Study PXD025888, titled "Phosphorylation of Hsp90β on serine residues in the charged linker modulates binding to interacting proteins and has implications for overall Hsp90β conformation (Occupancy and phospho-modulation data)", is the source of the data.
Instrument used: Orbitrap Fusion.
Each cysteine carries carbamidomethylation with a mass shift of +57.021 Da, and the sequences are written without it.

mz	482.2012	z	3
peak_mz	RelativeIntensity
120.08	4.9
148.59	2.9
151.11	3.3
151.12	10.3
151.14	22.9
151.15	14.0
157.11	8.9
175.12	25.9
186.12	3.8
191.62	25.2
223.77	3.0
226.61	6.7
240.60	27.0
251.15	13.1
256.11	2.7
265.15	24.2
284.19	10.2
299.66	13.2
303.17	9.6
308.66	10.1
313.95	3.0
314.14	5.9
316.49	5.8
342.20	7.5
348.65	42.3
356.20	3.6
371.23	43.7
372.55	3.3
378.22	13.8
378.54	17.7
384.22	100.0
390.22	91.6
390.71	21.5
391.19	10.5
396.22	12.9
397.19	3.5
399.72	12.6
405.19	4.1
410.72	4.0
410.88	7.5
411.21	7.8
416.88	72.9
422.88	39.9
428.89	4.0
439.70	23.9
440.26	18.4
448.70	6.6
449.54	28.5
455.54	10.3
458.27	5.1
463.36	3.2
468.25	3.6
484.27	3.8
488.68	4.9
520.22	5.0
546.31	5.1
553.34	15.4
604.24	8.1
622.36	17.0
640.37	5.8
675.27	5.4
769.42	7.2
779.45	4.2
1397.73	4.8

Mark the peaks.
120.08 = Imm-F, 148.59 = b2-NH3++, 157.11 = b2++, 175.12 = y1, 186.12 = y3++, 191.62 = b3-H3PO4++, 240.60 = b3++, 265.15 = b4-H3PO4++, 314.14 = b4++, 348.65 = b5-H3PO4++, 371.23 = y3, 405.19 = b6-H3PO4++, 440.26 = y4-H3PO4, 449.54 = prec-H3PO4+++, 488.68 = b7-H3PO4++, 520.22 = y4-H2O, 553.34 = y5-H3PO4

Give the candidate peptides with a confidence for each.
RRS[Phospho]FS[Phospho]IS[Phospho]PVR [99%]

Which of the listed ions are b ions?
b2, b3 and b4.